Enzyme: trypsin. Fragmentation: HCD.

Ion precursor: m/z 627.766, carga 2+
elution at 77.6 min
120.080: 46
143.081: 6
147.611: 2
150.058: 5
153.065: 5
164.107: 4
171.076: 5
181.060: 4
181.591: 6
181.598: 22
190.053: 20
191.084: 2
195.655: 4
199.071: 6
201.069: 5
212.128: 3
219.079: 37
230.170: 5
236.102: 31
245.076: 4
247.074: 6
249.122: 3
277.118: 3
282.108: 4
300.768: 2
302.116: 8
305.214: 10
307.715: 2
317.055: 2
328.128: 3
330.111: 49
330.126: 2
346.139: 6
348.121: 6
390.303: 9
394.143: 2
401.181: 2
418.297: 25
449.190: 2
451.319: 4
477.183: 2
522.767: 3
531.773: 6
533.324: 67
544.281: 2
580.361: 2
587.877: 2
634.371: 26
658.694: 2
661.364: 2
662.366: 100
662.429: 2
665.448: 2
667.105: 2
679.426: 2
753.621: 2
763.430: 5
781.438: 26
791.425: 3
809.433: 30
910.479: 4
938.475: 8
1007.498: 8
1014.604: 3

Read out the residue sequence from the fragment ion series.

The precursor is at m/z 627.766, its charge is 2+, and its neutral mass is 1253.517 Da.

With a proton (1.007) as the starting point, the b ladder from the N-terminus reads:
b1 418.297: +417.290 = L/I with the terminal +304.21
b2 533.324: +115.027 = D
b3 662.366: +129.042 = E
b4 809.433: +147.067 = F
b5 938.475: +129.042 = E
From the last b ion to the whole peptide (MH+ - H2O): 298.04 = residues not identified by this step

What the steps support is (+304.21)-LDEFE[298.04]; they leave the rest open. L stands for leucine or isoleucine, which have the same mass.

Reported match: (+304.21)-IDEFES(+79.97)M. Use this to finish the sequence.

298.04 = S(+79.97)M (calculated 298.039)
Peptide mass: 1253.521 Da (calculated).

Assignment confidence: 99%
Fragment ions: 662.366 b3, 533.324 b2, 120.080 F immonium, 219.079 y2-98, 809.433 b4, 634.371 a3, 781.438 a4, 418.297 b1, 305.214 tag ion, 390.303 a1, 938.475 b5, 1007.498 b6-98, 348.121 y3-98, 150.058 y1, 910.479 a5, 245.076 DE internal, 249.122 EF-28 internal, 791.425 b4-18, 277.118 EF internal, 317.055 y2